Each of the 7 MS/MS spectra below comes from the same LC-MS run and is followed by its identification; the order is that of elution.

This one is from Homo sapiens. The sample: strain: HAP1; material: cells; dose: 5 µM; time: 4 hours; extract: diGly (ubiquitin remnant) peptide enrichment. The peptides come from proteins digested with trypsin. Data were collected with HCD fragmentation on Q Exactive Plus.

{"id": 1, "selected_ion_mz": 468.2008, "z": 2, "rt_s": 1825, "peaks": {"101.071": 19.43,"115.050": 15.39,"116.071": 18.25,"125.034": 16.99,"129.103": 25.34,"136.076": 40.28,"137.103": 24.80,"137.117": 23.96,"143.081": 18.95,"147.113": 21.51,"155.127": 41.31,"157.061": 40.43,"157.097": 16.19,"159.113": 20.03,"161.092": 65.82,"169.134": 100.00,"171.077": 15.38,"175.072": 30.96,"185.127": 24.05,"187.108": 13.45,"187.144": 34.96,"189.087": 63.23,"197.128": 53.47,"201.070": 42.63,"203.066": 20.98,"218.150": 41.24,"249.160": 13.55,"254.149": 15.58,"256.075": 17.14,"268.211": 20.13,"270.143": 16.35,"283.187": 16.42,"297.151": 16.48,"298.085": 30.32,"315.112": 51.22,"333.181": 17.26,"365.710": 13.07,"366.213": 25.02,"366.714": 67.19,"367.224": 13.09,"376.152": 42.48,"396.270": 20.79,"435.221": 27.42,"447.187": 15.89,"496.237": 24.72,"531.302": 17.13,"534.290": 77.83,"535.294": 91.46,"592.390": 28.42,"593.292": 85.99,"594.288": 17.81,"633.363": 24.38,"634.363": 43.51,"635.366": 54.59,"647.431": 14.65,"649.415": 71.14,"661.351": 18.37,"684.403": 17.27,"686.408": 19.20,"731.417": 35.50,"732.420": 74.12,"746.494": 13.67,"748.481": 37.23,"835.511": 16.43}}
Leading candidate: NC[+125.0477]PYDAK
Certainty: 0.90
Peaks accounted for: 129.10 y(1)-H2O, 136.08 imm Y, 147.11 y(1), 218.15 y(2), 297.15 y(5)++, 315.11 a(2), 333.18 y(3), 496.24 y(4), 593.29 y(5)

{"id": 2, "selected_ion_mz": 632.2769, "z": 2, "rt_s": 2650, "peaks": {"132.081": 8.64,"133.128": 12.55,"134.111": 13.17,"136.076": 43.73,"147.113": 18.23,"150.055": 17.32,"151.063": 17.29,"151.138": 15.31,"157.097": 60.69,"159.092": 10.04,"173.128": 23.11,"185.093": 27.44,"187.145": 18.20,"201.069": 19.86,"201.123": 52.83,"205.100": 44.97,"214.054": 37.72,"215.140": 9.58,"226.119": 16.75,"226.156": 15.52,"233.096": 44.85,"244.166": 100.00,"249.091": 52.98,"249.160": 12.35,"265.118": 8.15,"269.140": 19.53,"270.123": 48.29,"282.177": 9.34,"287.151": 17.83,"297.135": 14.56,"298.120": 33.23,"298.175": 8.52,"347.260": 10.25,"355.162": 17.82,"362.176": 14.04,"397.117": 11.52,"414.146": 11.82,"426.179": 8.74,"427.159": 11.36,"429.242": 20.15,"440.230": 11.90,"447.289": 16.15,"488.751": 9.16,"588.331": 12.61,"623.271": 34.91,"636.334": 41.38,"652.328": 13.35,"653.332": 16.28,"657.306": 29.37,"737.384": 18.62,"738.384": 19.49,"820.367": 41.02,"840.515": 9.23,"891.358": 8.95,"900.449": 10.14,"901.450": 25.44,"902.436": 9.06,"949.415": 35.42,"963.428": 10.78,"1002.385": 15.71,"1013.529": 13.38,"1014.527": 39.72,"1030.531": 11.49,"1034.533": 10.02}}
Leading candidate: QWEYC[+125.0477]GQPK
Certainty: 0.90
Peaks accounted for: 136.08 imm Y, 147.11 y(1), 159.09 imm W, 226.16 y(2)-H2O, 244.17 y(2), 287.15 a(2), 297.14 b(2)-H2O, 298.12 b(2)-NH3, 414.15 int C[+125.0477]GQ, 426.18 b(3)-H2O, 427.16 b(3)-NH3, 429.24 y(4), 623.27 precursor-H2O++, 657.31 y(5), 820.37 y(6), 949.42 y(7), 1002.39 b(7)-H2O

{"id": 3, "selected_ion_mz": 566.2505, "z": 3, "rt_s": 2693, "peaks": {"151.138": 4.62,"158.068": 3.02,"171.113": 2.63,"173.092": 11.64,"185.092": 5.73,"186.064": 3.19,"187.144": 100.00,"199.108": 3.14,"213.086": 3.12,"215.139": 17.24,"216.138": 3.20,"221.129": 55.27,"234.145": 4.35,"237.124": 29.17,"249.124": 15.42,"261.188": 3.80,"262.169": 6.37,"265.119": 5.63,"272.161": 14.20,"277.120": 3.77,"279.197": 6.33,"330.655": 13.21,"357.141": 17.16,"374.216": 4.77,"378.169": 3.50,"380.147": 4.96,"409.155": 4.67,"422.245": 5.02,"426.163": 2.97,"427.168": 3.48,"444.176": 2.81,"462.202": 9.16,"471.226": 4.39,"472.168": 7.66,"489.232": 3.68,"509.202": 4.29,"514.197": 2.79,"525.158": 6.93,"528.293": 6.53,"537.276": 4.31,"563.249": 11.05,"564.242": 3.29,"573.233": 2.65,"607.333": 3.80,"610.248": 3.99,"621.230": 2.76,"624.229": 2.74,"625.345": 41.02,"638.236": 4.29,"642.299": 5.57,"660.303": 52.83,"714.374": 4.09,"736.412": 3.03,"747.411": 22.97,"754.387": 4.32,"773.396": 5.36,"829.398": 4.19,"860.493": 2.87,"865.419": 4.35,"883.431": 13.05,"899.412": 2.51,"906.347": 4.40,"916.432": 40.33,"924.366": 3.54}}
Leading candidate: TYDPSGDSTLPTC[+125.0477]SK
Certainty: 0.90
Peaks accounted for: 216.14 y(2)-H2O, 234.15 y(2), 237.12 a(2), 265.12 b(2), 330.66 y(5)++, 357.14 int DPSG, 380.15 b(3), 409.16 int PTC[+125.0477]-H2O, 427.17 int PTC[+125.0477], 444.18 int PSGDS, 462.20 y(3), 514.20 int PTC[+125.0477]S, 563.25 y(4), 642.30 y(5)-H2O, 660.30 y(5), 773.40 y(6), 906.35 b(9)-H2O, 924.37 b(9)

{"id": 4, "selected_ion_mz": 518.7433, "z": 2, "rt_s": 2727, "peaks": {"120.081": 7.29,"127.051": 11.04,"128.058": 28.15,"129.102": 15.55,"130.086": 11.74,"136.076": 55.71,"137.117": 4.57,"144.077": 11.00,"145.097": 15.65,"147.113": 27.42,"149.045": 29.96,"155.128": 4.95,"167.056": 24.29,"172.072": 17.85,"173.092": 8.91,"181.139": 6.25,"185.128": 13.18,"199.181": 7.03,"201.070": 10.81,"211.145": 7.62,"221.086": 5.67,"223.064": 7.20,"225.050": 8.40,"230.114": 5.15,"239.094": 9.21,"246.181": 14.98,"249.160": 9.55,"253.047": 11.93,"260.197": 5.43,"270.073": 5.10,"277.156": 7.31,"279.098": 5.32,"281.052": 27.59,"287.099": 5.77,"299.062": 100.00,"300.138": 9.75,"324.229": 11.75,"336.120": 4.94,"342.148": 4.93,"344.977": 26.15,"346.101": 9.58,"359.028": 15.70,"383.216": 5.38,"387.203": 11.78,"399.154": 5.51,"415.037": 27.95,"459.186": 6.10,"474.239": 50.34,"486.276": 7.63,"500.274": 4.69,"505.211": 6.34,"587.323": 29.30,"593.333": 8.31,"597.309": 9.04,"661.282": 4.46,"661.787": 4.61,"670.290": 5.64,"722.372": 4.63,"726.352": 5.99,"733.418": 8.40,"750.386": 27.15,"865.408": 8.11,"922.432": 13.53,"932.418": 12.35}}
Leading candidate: NGDYLC[+125.0477]VK
Certainty: 0.90
Peaks accounted for: 129.10 y(1)-H2O, 130.09 y(1)-NH3, 136.08 imm Y, 144.08 a(2), 147.11 y(1), 172.07 b(2), 246.18 y(2), 270.07 b(3)-NH3, 287.10 b(3), 336.12 int GDY, 474.24 y(3), 505.21 int YLC[+125.0477], 587.32 y(4), 750.39 y(5), 865.41 y(6), 922.43 y(7)

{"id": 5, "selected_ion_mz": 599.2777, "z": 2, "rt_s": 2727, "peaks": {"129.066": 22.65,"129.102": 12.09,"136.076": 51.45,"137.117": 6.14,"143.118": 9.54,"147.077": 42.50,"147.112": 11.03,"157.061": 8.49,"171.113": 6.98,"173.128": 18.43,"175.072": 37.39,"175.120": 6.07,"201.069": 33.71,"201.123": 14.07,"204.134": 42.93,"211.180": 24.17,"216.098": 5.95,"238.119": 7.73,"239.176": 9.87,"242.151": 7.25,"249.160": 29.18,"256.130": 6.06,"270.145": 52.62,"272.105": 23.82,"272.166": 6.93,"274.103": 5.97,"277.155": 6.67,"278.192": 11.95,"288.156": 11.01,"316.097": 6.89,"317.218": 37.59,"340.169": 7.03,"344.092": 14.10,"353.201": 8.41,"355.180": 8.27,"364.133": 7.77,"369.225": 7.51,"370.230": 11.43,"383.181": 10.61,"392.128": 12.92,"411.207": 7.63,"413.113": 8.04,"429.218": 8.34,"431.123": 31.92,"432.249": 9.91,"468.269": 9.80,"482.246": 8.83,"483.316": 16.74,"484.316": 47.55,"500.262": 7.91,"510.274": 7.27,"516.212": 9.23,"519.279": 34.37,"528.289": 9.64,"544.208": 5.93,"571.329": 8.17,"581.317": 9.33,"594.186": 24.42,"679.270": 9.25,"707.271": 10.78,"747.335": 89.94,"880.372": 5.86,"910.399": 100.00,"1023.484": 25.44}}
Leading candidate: SSLYC[+125.0477]SDIGK
Certainty: 0.90
Peaks accounted for: 129.10 y(1)-H2O, 136.08 imm Y, 143.12 int IG-CO, 147.08 a(2), 147.11 y(1), 157.06 b(2)-H2O, 171.11 int IG, 173.13 int SL-CO, 175.07 b(2), 201.12 int SL, 204.13 y(2), 249.16 int LY-CO, 270.15 b(3)-H2O, 277.16 int LY, 288.16 b(3), 316.10 int C[+125.0477]S, 317.22 y(3), 364.13 int YC[+125.0477]-CO, 392.13 int YC[+125.0477], 413.11 int C[+125.0477]SD-H2O, 431.12 int C[+125.0477]SD, 432.25 y(4), 519.28 y(5), 544.21 int C[+125.0477]SDI, 594.19 int YC[+125.0477]SD, 679.27 b(5), 747.34 y(6), 910.40 y(7), 1023.48 y(8)

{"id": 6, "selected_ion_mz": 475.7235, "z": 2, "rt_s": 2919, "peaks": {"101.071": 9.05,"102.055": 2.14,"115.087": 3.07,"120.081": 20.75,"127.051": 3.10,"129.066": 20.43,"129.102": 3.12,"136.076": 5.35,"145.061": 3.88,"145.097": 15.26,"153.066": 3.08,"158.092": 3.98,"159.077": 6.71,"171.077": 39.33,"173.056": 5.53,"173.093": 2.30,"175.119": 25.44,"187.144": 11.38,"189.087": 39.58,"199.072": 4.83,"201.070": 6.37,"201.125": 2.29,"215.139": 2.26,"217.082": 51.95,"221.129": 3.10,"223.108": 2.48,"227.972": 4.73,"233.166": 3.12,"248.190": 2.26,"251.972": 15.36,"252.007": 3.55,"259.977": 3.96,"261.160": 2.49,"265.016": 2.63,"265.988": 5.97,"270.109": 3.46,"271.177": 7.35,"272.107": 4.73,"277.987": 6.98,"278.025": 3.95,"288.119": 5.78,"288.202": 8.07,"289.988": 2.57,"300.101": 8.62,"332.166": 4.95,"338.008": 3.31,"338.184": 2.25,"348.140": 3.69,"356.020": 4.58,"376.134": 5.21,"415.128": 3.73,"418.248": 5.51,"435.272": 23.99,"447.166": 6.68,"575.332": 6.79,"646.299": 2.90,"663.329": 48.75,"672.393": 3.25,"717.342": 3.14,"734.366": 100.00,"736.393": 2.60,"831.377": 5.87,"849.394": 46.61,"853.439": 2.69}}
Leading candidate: TDAC[+125.0477]FIR
Certainty: 0.90
Peaks accounted for: 120.08 imm F, 158.09 y(1)-NH3, 175.12 y(1), 189.09 a(2), 199.07 b(2)-H2O, 217.08 b(2), 233.17 int FI-CO, 261.16 int FI, 270.11 b(3)-H2O, 271.18 y(2)-NH3, 272.11 int AC[+125.0477]-CO, 288.12 b(3), 288.20 y(2), 300.10 int AC[+125.0477], 332.17 y(4)++, 348.14 int C[+125.0477]F-CO, 376.13 int C[+125.0477]F, 415.13 int DAC[+125.0477], 418.25 y(3)-NH3, 435.27 y(3), 646.30 y(4)-NH3, 663.33 y(4), 717.34 y(5)-NH3, 734.37 y(5), 831.38 y(6)-H2O, 849.39 y(6)

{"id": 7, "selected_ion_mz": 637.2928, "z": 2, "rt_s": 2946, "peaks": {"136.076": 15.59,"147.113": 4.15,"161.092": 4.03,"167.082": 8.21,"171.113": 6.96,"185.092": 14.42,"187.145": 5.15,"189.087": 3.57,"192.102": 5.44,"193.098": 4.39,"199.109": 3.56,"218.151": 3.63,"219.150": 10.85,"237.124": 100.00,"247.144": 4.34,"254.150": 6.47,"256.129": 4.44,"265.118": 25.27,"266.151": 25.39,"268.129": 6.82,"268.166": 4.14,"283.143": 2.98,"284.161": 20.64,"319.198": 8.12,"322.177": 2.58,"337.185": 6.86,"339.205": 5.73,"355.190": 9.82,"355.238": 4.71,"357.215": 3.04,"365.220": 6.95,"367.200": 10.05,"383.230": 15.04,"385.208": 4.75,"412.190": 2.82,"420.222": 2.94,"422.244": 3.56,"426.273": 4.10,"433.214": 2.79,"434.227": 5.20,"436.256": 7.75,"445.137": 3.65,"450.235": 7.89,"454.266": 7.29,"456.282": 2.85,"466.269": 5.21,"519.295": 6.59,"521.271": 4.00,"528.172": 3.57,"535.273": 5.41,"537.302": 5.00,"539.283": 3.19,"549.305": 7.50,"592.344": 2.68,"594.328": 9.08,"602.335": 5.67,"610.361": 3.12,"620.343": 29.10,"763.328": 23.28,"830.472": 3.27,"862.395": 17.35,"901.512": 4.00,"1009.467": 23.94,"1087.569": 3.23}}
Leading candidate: TYFVC[+125.0477]TDTAK
Certainty: 0.90
Peaks accounted for: 136.08 imm Y, 147.11 y(1), 218.15 y(2), 219.15 int FV-CO, 237.12 a(2), 247.14 int FV, 265.12 b(2), 319.20 y(3), 412.19 b(3), 434.23 y(4), 445.14 int C[+125.0477]TD, 535.27 y(5), 763.33 y(6), 862.40 y(7), 1009.47 y(8)